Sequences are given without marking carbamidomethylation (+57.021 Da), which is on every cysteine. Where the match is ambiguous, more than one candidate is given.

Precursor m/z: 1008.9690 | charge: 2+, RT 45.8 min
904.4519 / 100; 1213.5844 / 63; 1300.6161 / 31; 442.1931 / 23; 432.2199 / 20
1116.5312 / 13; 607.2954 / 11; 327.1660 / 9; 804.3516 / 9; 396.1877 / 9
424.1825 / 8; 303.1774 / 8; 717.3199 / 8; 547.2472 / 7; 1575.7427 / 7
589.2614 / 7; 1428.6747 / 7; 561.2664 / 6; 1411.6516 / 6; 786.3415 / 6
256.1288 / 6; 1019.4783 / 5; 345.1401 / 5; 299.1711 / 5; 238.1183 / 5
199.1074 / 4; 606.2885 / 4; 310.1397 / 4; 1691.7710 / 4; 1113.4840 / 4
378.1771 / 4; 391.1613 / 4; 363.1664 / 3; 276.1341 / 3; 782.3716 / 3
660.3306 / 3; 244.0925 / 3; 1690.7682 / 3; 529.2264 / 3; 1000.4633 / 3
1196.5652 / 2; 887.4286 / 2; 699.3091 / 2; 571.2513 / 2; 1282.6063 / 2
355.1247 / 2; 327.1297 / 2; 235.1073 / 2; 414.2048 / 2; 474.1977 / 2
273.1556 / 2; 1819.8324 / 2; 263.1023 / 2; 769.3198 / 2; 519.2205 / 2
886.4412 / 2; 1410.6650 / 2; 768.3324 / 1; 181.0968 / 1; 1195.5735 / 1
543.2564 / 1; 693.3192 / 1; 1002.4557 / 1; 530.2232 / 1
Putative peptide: PTGADFQSPPDPFIDEGAR
Match probability: 0.99
PTMs: none | Chemical formula: C89H129N23O31 | Precursor mass error: +0.5 ppm | Matched intensity: 92% | Cleavages seen: 14 of 18 | Protein: NADH-ubiquinone oxidoreductase 49 kDa subunit-like protein (CTHT_0057080, G0SCG0) | Organism: Chaetomium thermophilum | Residues whose order the peaks leave open: P1-T2, P12-F13, G17-R19
What each peak is:
y8: 904.4519
y11: 1213.5844
y12: 1300.6161
b5: 442.1931
y4: 432.2199
y10: 1116.5312
y11++: 607.2954
b4: 327.1660
b8: 804.3516
b5-H2O: 424.1825
y3: 303.1774
b7: 717.3199
y5: 547.2472
y14: 1575.7427
b6: 589.2614
y13: 1428.6747
a6: 561.2664
y13-NH3: 1411.6516
b8-H2O: 786.3415
b3: 256.1288
y9: 1019.4783
internal TGAD: 345.1401
a4: 299.1711
b3-H2O: 238.1183
b2: 199.1074
internal PPD: 310.1397
y15 iso1: 1691.7710
b11: 1113.4840
internal DFQ: 391.1613
internal FQS: 363.1664
internal FQ: 276.1341
y6: 660.3306
internal GAD: 244.0925
y15: 1690.7682
prec-NH3++: 1000.4633
y11-NH3: 1196.5652
y8-NH3: 887.4286
b7-H2O: 699.3091
b6-H2O: 571.2513
y12-H2O: 1282.6063
internal DF-CO: 235.1073
y4-H2O: 414.2048
internal DF: 263.1023
y8-H2O: 886.4412
y13-H2O: 1410.6650
b2-H2O: 181.0968
y11-H2O: 1195.5735
y9-NH3: 1002.4557
y5-NH3: 530.2232

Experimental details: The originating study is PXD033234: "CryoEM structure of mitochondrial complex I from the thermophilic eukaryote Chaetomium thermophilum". Material from Thermochaetoides thermophila was analysed. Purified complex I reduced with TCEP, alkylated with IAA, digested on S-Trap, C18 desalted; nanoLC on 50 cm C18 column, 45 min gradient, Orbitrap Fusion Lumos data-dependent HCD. Sample conditions: material: purified mitochondrial complex I. The protease used was trypsin. Precursors were fragmented using HCD; instrument: Orbitrap Fusion Lumos.